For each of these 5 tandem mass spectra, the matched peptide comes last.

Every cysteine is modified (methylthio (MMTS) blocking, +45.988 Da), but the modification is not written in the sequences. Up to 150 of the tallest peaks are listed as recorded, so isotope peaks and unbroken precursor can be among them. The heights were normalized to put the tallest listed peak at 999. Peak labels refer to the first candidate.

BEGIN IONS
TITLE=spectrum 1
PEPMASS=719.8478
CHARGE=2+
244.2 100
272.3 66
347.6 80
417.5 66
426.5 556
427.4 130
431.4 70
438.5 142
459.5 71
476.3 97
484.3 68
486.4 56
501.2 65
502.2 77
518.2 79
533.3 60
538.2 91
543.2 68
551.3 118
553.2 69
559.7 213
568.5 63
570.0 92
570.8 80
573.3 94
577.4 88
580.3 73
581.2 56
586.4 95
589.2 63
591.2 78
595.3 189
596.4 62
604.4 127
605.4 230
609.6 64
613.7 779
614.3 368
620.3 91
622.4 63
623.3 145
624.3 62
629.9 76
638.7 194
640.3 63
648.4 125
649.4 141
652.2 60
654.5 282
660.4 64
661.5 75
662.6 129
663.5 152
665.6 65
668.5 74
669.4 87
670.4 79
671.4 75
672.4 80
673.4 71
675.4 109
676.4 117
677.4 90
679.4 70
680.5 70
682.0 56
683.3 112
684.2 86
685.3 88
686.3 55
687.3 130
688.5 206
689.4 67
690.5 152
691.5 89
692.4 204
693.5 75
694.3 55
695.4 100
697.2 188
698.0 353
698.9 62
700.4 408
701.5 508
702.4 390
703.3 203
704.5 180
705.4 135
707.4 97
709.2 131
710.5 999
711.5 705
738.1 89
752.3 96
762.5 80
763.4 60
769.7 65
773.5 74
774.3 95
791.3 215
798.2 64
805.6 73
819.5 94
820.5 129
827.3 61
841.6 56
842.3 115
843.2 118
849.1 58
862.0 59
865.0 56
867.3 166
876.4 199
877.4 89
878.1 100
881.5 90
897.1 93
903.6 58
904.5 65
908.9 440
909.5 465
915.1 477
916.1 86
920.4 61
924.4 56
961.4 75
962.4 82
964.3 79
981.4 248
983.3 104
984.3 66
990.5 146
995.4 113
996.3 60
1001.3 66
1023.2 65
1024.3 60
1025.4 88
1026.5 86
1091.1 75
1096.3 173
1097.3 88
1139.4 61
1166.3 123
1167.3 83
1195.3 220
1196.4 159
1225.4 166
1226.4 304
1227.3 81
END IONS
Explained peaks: y2 244.2; y5 551.3; y6 648.4; y8 762.5; y9 819.5; y10 876.4; y11 990.5; y12 1139.4; y13 1226.4; y13++ 613.7; b6 620.3; b9 791.3; b11 1001.3; y5-H2O 533.3; b11-H2O 983.3; precursor-H2O++ 710.5; y10 iso1 877.4; y13 iso1 1227.3
Rank 1: IVSCNGGGGPLGHPK
Probability: 0.99
Elemental formula: C60H99N19O18S2
Precursor neutral mass: 1437.681 Da

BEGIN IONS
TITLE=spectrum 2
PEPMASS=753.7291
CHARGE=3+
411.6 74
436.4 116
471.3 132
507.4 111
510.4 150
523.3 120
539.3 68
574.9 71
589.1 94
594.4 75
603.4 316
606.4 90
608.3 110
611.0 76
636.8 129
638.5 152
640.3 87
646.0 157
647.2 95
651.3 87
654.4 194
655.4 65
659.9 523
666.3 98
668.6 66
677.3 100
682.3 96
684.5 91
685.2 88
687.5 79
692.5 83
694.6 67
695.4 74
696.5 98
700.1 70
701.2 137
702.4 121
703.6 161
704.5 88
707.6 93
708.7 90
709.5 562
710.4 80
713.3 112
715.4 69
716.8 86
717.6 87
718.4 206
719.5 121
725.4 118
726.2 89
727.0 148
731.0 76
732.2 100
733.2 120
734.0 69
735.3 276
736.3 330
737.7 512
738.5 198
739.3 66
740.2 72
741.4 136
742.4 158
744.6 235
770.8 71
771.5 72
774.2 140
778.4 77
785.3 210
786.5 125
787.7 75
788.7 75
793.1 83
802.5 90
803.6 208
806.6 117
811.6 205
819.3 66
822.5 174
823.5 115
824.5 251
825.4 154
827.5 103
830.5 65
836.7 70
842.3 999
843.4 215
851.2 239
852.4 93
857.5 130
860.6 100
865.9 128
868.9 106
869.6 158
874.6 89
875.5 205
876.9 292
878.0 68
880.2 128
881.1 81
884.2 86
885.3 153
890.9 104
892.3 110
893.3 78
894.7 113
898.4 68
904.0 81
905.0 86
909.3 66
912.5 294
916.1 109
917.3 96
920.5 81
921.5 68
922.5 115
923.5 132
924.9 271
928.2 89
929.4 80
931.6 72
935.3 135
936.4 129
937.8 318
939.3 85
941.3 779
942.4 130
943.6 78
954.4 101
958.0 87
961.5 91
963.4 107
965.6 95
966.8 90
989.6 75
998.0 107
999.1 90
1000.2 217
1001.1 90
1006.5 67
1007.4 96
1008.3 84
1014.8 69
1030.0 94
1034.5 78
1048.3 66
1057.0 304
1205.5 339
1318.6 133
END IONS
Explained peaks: y4 523.3; y5 654.4; y6 785.3; y7 842.3; y8 941.3; y13++ 718.4; y15++ 811.6; y16++ 875.5; y17++ 924.9; b5 510.4; b6 638.5; b7 695.4; b8 824.5; b10 1034.5; b11++ 574.9; b12 1205.5; b12++ 603.4; b13 1318.6; b13++ 659.9; b14++ 709.5; b15++ 737.7; b16++ 803.6; b20++ 1057.0; y5 iso1 655.4; y6 iso1 786.5; b8 iso1 825.4; y7 iso1 843.4; y8 iso1 942.4
Rank 1: VLVVVQGEPLNGIVGMMNCIK
Probability: 0.99
Elemental formula: C98H171N25O27S4
Precursor neutral mass: 2258.165 Da

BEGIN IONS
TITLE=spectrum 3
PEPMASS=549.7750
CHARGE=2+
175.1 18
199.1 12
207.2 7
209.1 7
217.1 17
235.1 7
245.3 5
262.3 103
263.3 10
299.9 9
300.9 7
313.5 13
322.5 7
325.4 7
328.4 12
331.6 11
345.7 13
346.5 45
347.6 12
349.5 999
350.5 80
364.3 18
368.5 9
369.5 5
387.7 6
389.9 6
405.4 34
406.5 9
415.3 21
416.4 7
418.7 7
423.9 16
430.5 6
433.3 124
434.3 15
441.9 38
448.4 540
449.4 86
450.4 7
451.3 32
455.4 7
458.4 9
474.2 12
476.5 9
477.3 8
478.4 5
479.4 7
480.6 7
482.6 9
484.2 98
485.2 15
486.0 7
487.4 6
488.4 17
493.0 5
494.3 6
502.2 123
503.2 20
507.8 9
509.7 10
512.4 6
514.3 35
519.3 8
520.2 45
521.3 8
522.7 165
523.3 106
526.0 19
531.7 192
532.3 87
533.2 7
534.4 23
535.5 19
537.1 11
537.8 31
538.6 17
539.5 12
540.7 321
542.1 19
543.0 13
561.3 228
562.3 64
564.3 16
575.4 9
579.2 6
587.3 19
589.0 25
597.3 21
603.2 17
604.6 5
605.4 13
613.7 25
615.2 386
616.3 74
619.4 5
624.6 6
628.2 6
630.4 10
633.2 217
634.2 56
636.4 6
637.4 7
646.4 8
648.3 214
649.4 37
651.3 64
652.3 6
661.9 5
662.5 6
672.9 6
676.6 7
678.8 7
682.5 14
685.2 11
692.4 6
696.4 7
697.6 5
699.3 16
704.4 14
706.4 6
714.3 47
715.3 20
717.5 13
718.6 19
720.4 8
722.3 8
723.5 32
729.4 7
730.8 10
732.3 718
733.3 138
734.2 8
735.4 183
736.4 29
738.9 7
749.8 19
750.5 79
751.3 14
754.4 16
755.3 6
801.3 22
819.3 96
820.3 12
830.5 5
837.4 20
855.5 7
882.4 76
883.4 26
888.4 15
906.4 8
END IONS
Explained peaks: y2 262.3; y3 349.5; y4 448.4; y5 561.3; y6 648.3; y7 735.4; y8 882.4; y8++ 441.9; b4 451.3; b6 651.3; b7 750.5; b8 837.4; b4-H2O 433.3; b5-H2O 520.2; b6-H2O 633.2; b7-H2O 732.3; b8-H2O 819.3; precursor-H2O++ 540.7; y3 iso1 350.5; b4-H2O iso1 434.3; y4 iso1 449.4; b5-H2O iso1 521.3; y5 iso1 562.3; b6-H2O iso1 634.2; y6 iso1 649.4; b6 iso1 652.3; b7-H2O iso1 733.3; y7 iso1 736.4; b7 iso1 751.3; b8-H2O iso1 820.3; y8 iso1 883.4
Rank 1: ESFSSLVSSR
Probability: 0.99
Elemental formula: C46H75N13O18
Species: Bemisia tabaci
Precursor neutral mass: 1097.535 Da

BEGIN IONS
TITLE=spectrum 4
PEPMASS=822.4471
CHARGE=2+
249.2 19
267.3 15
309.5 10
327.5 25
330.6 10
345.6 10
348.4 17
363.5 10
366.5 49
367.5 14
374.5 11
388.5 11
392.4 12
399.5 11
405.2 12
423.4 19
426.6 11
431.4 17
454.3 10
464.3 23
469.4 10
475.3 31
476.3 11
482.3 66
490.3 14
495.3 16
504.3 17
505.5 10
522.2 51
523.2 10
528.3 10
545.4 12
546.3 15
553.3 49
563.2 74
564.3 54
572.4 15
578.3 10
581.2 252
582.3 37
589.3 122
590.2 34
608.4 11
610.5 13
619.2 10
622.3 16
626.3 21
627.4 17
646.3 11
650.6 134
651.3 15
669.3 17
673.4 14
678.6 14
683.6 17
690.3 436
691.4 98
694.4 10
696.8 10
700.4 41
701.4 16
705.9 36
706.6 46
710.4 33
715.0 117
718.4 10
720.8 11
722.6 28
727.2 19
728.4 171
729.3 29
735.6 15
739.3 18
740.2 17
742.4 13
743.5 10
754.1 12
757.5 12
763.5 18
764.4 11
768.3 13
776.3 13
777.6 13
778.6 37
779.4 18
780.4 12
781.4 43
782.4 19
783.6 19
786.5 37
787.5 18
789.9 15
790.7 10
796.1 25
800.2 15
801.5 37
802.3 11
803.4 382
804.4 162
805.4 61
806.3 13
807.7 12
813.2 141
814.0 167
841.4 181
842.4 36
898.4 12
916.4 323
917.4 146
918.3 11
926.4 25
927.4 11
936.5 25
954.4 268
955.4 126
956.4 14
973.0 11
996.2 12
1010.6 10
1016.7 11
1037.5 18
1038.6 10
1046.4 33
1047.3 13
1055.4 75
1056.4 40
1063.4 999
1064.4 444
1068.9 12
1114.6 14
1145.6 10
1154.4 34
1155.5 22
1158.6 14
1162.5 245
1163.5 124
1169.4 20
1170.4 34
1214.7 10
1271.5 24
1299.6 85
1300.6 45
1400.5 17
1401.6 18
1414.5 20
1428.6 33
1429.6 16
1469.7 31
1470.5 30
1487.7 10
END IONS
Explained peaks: y4 475.3; y5 589.3; y6 690.3; y7 803.4; y8 916.4; y9 1063.4; y10 1162.5; y11 1299.6; y11++ 650.6; y12 1428.6; y12++ 715.0; b4 482.3; b5 581.2; b6 728.4; b7 841.4; b8 954.4; b9 1055.4; b13 1469.7; y9-NH3 1046.4; b4-H2O 464.3; b5-H2O 563.2; b6-H2O 710.4; b8-H2O 936.5; a5 553.3; a6 700.4; a8 926.4; precursor-H2O++ 813.2; y4 iso1 476.3; b5 iso1 582.3; y5 iso1 590.2; y6 iso1 691.4; b6 iso1 729.3; y7 iso1 804.4; b7 iso1 842.4; y8 iso1 917.4; b8 iso1 955.4; y9-NH3 iso1 1047.3; b9 iso1 1056.4; y9 iso1 1064.4; y10 iso1 1163.5; y11 iso1 1300.6; y12 iso1 1429.6; b13 iso1 1470.5
Rank 1: SKEHVFLITNSNVR
Probability: 0.99
Elemental formula: C72H118N22O22
Species: Bemisia tabaci
Precursor neutral mass: 1642.880 Da

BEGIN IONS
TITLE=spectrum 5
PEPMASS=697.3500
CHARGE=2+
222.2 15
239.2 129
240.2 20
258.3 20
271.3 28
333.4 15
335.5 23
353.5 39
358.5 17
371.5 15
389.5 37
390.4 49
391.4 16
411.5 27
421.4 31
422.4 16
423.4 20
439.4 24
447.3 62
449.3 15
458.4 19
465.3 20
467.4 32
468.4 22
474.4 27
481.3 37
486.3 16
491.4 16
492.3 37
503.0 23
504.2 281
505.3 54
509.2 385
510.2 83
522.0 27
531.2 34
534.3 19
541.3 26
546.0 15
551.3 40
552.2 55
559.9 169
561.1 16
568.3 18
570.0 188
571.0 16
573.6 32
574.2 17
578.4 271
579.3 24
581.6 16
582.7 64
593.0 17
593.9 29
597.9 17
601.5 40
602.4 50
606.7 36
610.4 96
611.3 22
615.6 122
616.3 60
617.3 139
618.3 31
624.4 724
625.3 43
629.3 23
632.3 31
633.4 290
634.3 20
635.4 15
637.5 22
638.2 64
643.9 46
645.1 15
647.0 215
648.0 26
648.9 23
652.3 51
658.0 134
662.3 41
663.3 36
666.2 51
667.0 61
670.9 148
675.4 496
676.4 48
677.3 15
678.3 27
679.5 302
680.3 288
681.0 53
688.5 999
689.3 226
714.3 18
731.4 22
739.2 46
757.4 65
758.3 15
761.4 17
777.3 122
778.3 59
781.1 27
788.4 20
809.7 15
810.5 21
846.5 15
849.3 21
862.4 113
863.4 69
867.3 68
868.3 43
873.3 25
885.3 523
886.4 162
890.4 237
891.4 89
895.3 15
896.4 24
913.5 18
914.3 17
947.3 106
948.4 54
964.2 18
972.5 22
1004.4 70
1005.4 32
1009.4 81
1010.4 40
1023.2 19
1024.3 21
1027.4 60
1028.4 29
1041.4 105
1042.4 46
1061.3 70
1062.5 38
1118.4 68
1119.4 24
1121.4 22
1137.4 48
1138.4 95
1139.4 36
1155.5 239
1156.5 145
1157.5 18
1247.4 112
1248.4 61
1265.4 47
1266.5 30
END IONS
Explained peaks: y6 504.2; y7 617.3; y10 885.3; y11 1041.4; y12 1155.5; y13++ 647.0; b2 239.2; b4 509.2; b6 663.3; b7 777.3; b8 890.4; b9 947.3; b10 1004.4; b12 1118.4; b12++ 559.9; b13 1247.4; b13++ 624.4; y12-NH3 1138.4; a4 481.3; a8 862.4; y12++ or a5 578.4; precursor-H2O++ 688.5; y6 iso1 505.3; b4 iso1 510.2; y7 iso1 618.3; b7 iso1 778.3; y10 iso1 886.4; b8 iso1 891.4; b9 iso1 948.4; b10 iso1 1005.4; y11 iso1 1042.4; b12 iso1 1119.4; y12-NH3 iso1 1139.4; y12 iso1 1156.5; b13 iso1 1248.4
Rank 1: THNRPGNIGGGGEK
Probability: 0.99
Elemental formula: C56H92N22O20
Species: Bemisia tabaci
Precursor neutral mass: 1392.685 Da

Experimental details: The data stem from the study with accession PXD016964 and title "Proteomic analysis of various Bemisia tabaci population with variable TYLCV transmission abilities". Species of origin: Bemisia tabaci. Experimental condition: material: whole adult insects; medium: cotton seedlings. The protein sample was treated with trypsin for digestion. Mass spectrometer: LTQ Orbitrap Velos. MS2 resolution: low (0.5 m/z tolerance).